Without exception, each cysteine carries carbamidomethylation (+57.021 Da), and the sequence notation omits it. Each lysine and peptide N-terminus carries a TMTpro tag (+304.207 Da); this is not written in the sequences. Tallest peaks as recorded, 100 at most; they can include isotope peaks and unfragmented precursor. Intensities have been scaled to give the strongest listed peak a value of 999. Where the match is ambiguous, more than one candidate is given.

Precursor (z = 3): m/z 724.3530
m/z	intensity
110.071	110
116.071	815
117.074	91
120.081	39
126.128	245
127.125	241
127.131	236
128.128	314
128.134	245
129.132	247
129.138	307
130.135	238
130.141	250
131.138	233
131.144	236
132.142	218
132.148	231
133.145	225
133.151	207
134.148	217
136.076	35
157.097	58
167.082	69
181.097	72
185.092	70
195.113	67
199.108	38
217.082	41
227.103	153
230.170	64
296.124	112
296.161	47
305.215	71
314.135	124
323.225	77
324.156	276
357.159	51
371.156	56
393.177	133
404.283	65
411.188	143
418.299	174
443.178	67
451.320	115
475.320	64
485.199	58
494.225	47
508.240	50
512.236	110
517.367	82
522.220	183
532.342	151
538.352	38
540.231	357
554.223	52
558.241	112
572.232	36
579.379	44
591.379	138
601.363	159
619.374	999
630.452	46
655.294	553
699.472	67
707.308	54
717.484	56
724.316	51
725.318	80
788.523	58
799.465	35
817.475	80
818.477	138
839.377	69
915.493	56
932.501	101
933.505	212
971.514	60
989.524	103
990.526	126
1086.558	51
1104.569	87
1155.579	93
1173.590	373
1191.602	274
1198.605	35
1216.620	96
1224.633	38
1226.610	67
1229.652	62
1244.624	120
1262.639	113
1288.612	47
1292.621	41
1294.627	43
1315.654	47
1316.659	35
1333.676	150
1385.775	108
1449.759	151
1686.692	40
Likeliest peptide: LGGSPTN(deam)GNSAAPSPPESEP, 0.99
Modified residues: deamidation on N7 | Elemental formula: C85[13C]7H144N22[15N]2O36 | Calculated mass: 2170.0351 Da | Matched intensity: 70% | Cleavages seen: 11 of 19 | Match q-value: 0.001 | Protein match: Diphosphoinositol polyphosphate phosphohydrolase 3-alpha (Nudt11, D3ZYH3) | Residues: 145-164 | Residues whose order the peaks leave open: P5-T6, N9-A12, P13-S14, P16-E19
Peak assignments: 619.37: b4, 116.07: y1, 655.29: y6, 540.23: y5-H2O, 128.13: reporter ion, 129.14: reporter ion, 324.16: internal-PPE, 130.14: reporter ion, 129.13: reporter ion, 126.13: reporter ion, 128.13: reporter ion, 127.13: reporter ion, 130.14: reporter ion, 127.13: reporter ion, 131.14: reporter ion, 131.14: reporter ion, 132.15: reporter ion, 133.15: reporter ion, 132.14: reporter ion, 134.15: reporter ion, 133.15: reporter ion, 418.30: b1, 601.36: b4-H2O, 227.10: y2-H2O, 532.34: b3, 411.19: internal-SPPE, 591.38: a4, 990.53: b8 M+1, 314.14: y3-H2O, 558.24: y5, 989.52: b8, 932.50: b7, 117.07: y1 M+1, 817.48: b6, 181.10: internal-PT-H2O, 305.22: cleaved tag, 185.09: internal-SP, 167.08: internal-SP-H2O, 839.38: y8, 443.18: y4-H2O, 195.11: internal-PP, 475.32: b2, 971.51: b8-H2O, 157.10: internal-SP-CO, 485.20: internal-PTN(deam)GN, 371.16: internal-PTN(deam)G, 508.24: internal-PSPPE, 1315.65: b12-NH3, 217.08: internal-TN(deam), 199.11: internal-PT, 572.23: internal-PTN(deam)GNS, 799.47: b6-H2O, 1316.66: b12-NH3 M+1

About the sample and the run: This one is from Rattus norvegicus. The sample: material: hippocampus; time: young adult (8 weeks old at start); tmt mix: ethanol gavage and water gavage rats; fraction: 13. The digest was prepared with trypsin. Data were collected on Q Exactive HF.